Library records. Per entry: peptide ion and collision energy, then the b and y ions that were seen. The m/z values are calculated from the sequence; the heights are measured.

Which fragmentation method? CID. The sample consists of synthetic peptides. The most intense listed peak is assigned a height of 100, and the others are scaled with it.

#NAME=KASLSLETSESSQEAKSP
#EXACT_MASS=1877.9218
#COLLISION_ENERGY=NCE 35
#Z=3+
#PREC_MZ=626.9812
#mass|rel. int.|ion
200.139|1|b2
203.103|6|y2
244.147|4|b5(2+)
266.142|1|y5(2+)
287.171|1|b3
330.172|1|y6(2+)
331.198|3|y3
365.211|1|b7(2+)
400.255|5|b4
402.235|3|y4
417.204|1|y8(2+)
459.251|1|b9(2+)
487.287|2|b5
523.772|7|b10(2+)
525.241|6|y10(2+)
531.277|4|y5
567.288|10|b11(2+)
575.765|3|y11(2+)
600.372|11|b6
640.286|1|y12(2+)
659.336|3|y6
674.833|4|b13(2+)
729.414|5|b7
739.354|9|b14(2+)
740.344|2|y14(2+)
746.368|3|y7
774.873|6|b15(2+)
830.462|6|b8
833.400|2|y8
838.921|70|b16(2+)
840.402|7|y16(2+)
875.921|3|y17(2+)
882.437|100|b17(2+)
917.494|2|b9
962.443|1|y9
1046.536|1|b10
1049.475|2|y10
1133.568|1|b11
1220.600|1|b12
1348.659|1|b13
1548.739|1|b15

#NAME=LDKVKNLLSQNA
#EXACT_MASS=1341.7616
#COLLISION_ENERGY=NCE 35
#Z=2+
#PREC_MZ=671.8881
#mass|rel. int.|ion
204.098|7|y2
229.118|12|b2
332.156|7|y3
357.213|14|b3
406.255|1|b7(2+)
419.188|29|y4
444.251|2|y8(2+)
456.282|42|b4
462.797|4|b8(2+)
493.785|1|y9(2+)
506.314|3|b9(2+)
532.273|18|y5
557.833|64|y10(2+)
570.343|27|b10(2+)
584.377|23|b5
615.346|7|y11(2+)
627.364|55|b11(2+)
645.357|16|y6
698.420|7|b6
759.400|18|y7
811.504|34|b7
887.495|39|y8
924.588|100|b8
986.563|21|y9
1011.620|23|b9
1114.658|3|y10
1139.678|18|b10
1229.685|1|y11
1253.721|1|b11

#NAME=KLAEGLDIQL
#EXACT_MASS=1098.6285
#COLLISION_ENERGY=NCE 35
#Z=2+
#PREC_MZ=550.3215
#mass|rel. int.|ion
242.186|22|b2
250.147|4|b5(2+)
260.160|22|y2
306.689|1|b6(2+)
313.223|9|b3
364.203|2|b7(2+)
373.245|7|y3
420.745|20|b8(2+)
442.266|14|b4
484.774|100|b9(2+)
488.271|17|y4
499.287|2|b5
601.356|1|y5
612.372|46|b6
658.377|7|y6
727.398|36|b7
787.420|8|y7
840.483|68|b8
858.457|3|y8
968.541|36|b9
971.541|1|y9

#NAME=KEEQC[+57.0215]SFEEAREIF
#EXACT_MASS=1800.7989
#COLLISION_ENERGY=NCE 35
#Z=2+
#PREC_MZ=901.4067
#mass|rel. int.|ion
258.145|1|b2
279.170|1|y2
387.187|3|b3
408.213|1|y3
447.222|1|y7(2+)
455.192|1|b7(2+)
515.246|2|b4
519.714|1|b8(2+)
564.272|10|y9(2+)
564.314|10|y4
584.235|1|b9(2+)
619.753|1|b10(2+)
635.351|35|y5
644.287|1|y10(2+)
675.277|4|b5
697.804|14|b11(2+)
708.317|1|y11(2+)
762.309|48|b6
762.325|48|b12(2+)
764.394|24|y6
772.838|1|y12(2+)
818.867|100|b13(2+)
837.359|2|y13(2+)
893.436|11|y7
909.377|2|b7
1038.420|12|b8
1040.505|15|y8
1127.537|28|y9
1167.462|20|b9
1238.499|6|b10
1287.567|24|y10
1394.600|2|b11
1415.626|14|y11
1523.643|1|b12
1544.669|19|y12
1636.727|1|b13
1673.711|14|y13

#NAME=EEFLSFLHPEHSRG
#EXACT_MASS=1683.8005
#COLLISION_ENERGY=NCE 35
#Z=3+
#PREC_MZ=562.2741
#mass|rel. int.|ion
228.619|1|y4(2+)
232.140|1|y2
259.092|2|b2
293.141|1|y5(2+)
319.172|1|y3
341.667|5|y6(2+)
406.161|2|b3
410.196|13|y7(2+)
456.231|2|y4
466.738|16|y8(2+)
502.248|5|b8(2+)
519.245|2|b4
540.273|41|y9(2+)
550.774|15|b9(2+)
583.789|100|y10(2+)
606.277|2|b5
615.295|1|b10(2+)
640.331|34|y11(2+)
682.327|23|y6
683.825|3|b11(2+)
713.865|31|y12(2+)
727.341|1|b12(2+)
753.345|1|b6
778.386|1|y13(2+)
805.392|1|b13(2+)
819.386|1|y7
866.429|1|b7
932.470|1|y8
1003.488|1|b8
1079.538|1|y9
1100.541|1|b9
1166.570|1|y10

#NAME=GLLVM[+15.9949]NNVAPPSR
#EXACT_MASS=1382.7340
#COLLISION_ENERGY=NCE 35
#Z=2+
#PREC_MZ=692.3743
#mass|rel. int.|ion
262.151|1|y2
284.197|1|b3
313.685|1|y6(2+)
359.204|2|y3
383.265|1|b4
427.728|1|y8(2+)
456.257|100|y4
501.245|1|y9(2+)
527.294|19|y5
530.301|1|b5
550.779|3|y10(2+)
607.322|3|y11(2+)
626.362|2|y6
644.344|1|b6
663.864|1|y12(2+)
740.405|2|y7
758.387|2|b7
854.448|3|y8
857.455|7|b8
928.492|54|b9
1001.483|6|y9
1025.545|2|b10
1100.552|2|y10
1122.598|1|b11
1209.630|2|b12
1213.636|1|y11

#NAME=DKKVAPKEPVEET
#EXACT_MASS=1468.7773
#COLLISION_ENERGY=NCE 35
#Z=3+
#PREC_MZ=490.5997
#mass|rel. int.|ion
244.129|2|b2
249.108|4|y2
271.668|2|b5(2+)
320.195|1|b6(2+)
372.224|1|b3
378.151|2|y3
384.242|6|b7(2+)
416.208|1|y7(2+)
448.764|9|b8(2+)
464.735|10|y8(2+)
471.293|27|b4
477.219|2|y4
497.290|1|b9(2+)
500.253|1|y9(2+)
542.330|8|b5
546.824|36|b10(2+)
574.272|2|y5
611.346|85|b11(2+)
613.835|4|y11(2+)
639.382|1|b6
675.867|100|b12(2+)
677.882|3|y12(2+)
703.314|1|y6
767.477|1|b7
831.409|1|y7
896.520|1|b8
928.462|1|y8
999.499|1|y9
1092.641|1|b10
1221.684|1|b11

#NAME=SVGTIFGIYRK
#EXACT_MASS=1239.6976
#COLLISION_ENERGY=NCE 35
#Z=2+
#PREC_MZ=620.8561
#mass|rel. int.|ion
187.108|4|b2
244.129|3|b3
303.214|5|y2
345.177|8|b4
392.229|5|y6(2+)
448.771|5|y7(2+)
458.261|6|b5
466.277|21|y3
499.295|13|y8(2+)
527.806|100|y9(2+)
547.803|7|b10(2+)
577.340|9|y10(2+)
579.361|12|y4
605.329|6|b6
636.383|56|y5
662.351|2|b7
775.435|2|b8
783.451|95|y6
896.535|28|y7
938.498|1|b9
997.583|6|y8
1054.604|26|y9
1094.599|8|b10
1153.673|1|y10

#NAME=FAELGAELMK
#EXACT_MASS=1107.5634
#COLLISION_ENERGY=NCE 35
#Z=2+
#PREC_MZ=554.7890
#mass|rel. int.|ion
219.113|26|b2
278.153|4|y2
296.162|1|y5(2+)
324.673|1|y6(2+)
348.155|30|b3
381.215|1|y7(2+)
391.237|5|y3
445.736|5|y8(2+)
461.239|33|b4
481.255|1|y9(2+)
518.261|6|b5
520.280|12|y4
589.298|4|b6
591.317|14|y5
648.339|100|y6
718.341|3|b7
761.423|48|y7
831.425|5|b8
890.465|65|y8
961.502|7|y9
962.465|11|b9

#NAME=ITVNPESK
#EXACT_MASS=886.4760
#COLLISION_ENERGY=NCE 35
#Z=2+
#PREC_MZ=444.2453
#mass|rel. int.|ion
147.113|1|y1
215.139|32|b2
230.624|1|y4(2+)
234.145|5|y2
287.645|1|y5(2+)
314.207|1|b3
337.179|2|y6(2+)
363.187|1|y3
387.703|2|y7(2+)
428.250|8|b4
460.240|15|y4
525.303|1|b5
574.283|23|y5
654.346|5|b6
673.352|100|y6
741.378|1|b7
774.399|19|y7

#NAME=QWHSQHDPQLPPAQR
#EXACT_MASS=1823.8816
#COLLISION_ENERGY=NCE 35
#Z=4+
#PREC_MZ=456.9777
#mass|rel. int.|ion
175.119|2|y1
236.137|1|y4(2+)
270.122|1|b4(2+)
284.664|79|y5(2+)
303.178|3|y2
307.132|1|b7(3+)
315.145|2|b2
334.151|1|b5(2+)
339.483|2|b8(3+)
341.206|5|y6(2+)
374.215|3|y3
382.169|13|b9(3+)
405.235|2|y7(2+)
419.863|46|b10(3+)
429.558|13|y11(3+)
452.204|3|b3
452.214|3|b11(3+)
458.569|1|y12(3+)
471.267|29|y4
504.255|1|y13(3+)
508.244|3|b13(3+)
508.720|3|b8(2+)
511.275|2|y9(2+)
566.282|2|y14(3+)
568.320|39|y5
572.750|34|b9(2+)
629.292|100|b10(2+)
667.295|1|b5
677.818|1|b11(2+)
681.404|2|y6
687.350|2|y12(2+)
726.344|1|b12(2+)
755.879|1|y13(2+)
804.354|1|b6
809.463|1|y7
825.892|1|b14(2+)
919.381|1|b7
1158.601|1|y10

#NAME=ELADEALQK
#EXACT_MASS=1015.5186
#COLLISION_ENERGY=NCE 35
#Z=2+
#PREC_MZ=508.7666
#mass|rel. int.|ion
147.113|6|y1
230.150|1|y4(2+)
243.134|11|b2
275.171|26|y2
314.171|3|b3
352.185|1|y6(2+)
388.255|100|y3
429.198|4|b4
444.245|2|y8(2+)
459.293|83|y4
558.241|2|b5
588.335|59|y5
629.278|2|b6
703.362|66|y6
742.362|3|b7
774.399|57|y7
870.420|5|b8
887.483|1|y8